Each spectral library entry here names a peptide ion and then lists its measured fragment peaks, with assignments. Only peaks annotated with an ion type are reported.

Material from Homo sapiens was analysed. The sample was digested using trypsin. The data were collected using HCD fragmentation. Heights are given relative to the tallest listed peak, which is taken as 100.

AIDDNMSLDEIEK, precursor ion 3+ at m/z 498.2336
102.055 <7> [imm(E)]
104.053 <51> [imm(M)]
129.102 <20> [y(1)-H2O+]
130.086 <14> [y(1)-NH3+]
147.113 <22> [y(1)+]
157.133 <100> [a(2)+]
173.128 <22> [int SL-CO]
185.128 <26> [b(2)+]
201.123 <11> [int SL]
203.066 <9> [int DD-CO]
215.139 <5> [int EI-CO]
217.082 <7> [int DE-CO]
218.097 <4> [int NM-CO]
229.118 <15> [int ID]
230.077 <9> [int DN]
231.061 <20> [int DD]
243.134 <12> [int EI]
245.077 <30> [int DE]
246.089 <4> [int NM]
258.145 <33> [y(2)-H2O+]
276.155 <32> [y(2)+]
300.155 <8> [b(3)+]
316.151 <9> [int SLD]
345.104 <35> [int DDN]
358.161 <27> [int LDE]
389.239 <22> [y(3)+]
415.182 <8> [b(4)+]
445.194 <12> [int SLDE]
471.244 <4> [int LDEI]
476.142 <7> [int DDNM]
487.202 <5> [int DEIE]
500.272 <9> [y(4)-H2O+]
512.202 <4> [b(5)-NH3+]
518.282 <23> [y(4)+]
529.225 <19> [b(5)+]
633.308 <71> [y(5)+]
660.266 <9> [b(6)+]
730.274 <4> [b(7)-NH3+]
746.392 <56> [y(6)+]
833.425 <55> [y(7)+]
964.464 <6> [y(8)+]
Confidence: confident

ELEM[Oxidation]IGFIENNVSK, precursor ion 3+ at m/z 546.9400
102.056 <10> [a(1)+]
120.081 <100> [imm(F)]
129.102 <32> [y(1)-H2O+]
130.086 <14> [y(1)-NH3+]
147.113 <20> [y(1)+]
215.140 <17> [a(2)+]
216.135 <5> [y(2)-H2O+]
225.123 <11> [b(2)-H2O+]
226.082 <8> [int EN-H2O]
229.094 <14> [int NN]
233.132 <8> [int M[Oxidation]I-CO]
234.145 <27> [y(2)+]
243.133 <12> [b(2)+]
244.093 <11> [int EN]
259.075 <13> [int EM[Oxidation]-H2O]
261.126 <7> [int M[Oxidation]I]
277.086 <23> [int EM[Oxidation]]
328.161 <5> [int NNV]
333.213 <11> [y(3)+]
340.124 <13> [int ENN-H2O]
354.166 <16> [b(3)-H2O+]
358.136 <16> [int ENN]
447.256 <7> [y(4)+]
501.201 <32> [b(4)-H2O+]
519.210 <7> [b(4)+]
561.295 <23> [y(5)+]
614.284 <6> [b(5)-H2O+]
671.302 <9> [b(6)-H2O+]
672.327 <11> [y(6)-H2O+]
690.342 <41> [y(6)+]
803.427 <16> [y(7)+]
Confidence: confident